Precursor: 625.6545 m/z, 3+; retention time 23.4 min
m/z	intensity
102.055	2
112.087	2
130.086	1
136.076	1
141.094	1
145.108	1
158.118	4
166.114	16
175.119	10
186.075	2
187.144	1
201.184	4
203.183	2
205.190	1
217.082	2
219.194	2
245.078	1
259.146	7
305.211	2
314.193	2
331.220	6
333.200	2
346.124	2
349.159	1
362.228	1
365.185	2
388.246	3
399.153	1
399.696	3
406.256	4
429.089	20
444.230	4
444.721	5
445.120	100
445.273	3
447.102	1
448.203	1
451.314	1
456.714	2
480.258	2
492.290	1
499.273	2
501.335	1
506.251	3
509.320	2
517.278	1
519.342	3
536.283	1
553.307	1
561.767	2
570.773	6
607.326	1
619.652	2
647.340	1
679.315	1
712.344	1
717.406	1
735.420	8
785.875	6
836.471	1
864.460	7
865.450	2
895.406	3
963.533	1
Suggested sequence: (itraq8)-TLTDEVNS(-h2o)PDADRR [highly likely]
Theoretical neutral mass: 1873.9437 Da
Precursor mass error: -1.1 ppm
Backbone bonds with an ion: 10 of 13
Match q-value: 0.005
Measured neutral mass: 1873.942 Da
Order not shown by the fragments: T3-D4, P9-D10, A11-D12
Peak labels: 102.055 (imm E), 112.087 (imm R-NH3), 166.114 (y2(2+)), 175.119 (y1), 259.146 (y4(2+)), 305.211 (whole tag), 314.193 (y2-NH3), 331.220 (y2), 346.124 (internal TDE), 365.185 (y6(2+)), 399.153 (internal PDAD), 399.696 (y7(2+)), 406.256 (b1), 448.203 (y8-NH3(2+)), 456.714 (y8(2+)), 499.273 (y4-H2O), 501.335 (b2-H2O), 506.251 (y9(2+)), 517.278 (y4), 519.342 (b2), 561.767 (y10-H2O(2+)), 570.773 (y10(2+)), 619.652 (p-H2O(3+)), 712.344 (y6-NH3), 717.406 (b4-H2O), 735.420 (b4), 836.471 (a5), 864.460 (b5), 865.450 (b5 iso1), 895.406 (y8-NH3), 963.533 (b6)

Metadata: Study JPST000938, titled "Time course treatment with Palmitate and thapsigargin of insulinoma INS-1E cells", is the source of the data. Material from Rattus rattus was analysed. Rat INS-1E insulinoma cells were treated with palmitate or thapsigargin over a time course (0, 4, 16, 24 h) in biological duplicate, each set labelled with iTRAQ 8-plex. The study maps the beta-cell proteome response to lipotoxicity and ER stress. Conditions of this sample: material: INS-1E insulinoma cells; strain: INS-1E. Protease for the digest: trypsin. Tandem mass spectra were obtained on LTQ Orbitrap Velos by means of HCD fragmentation.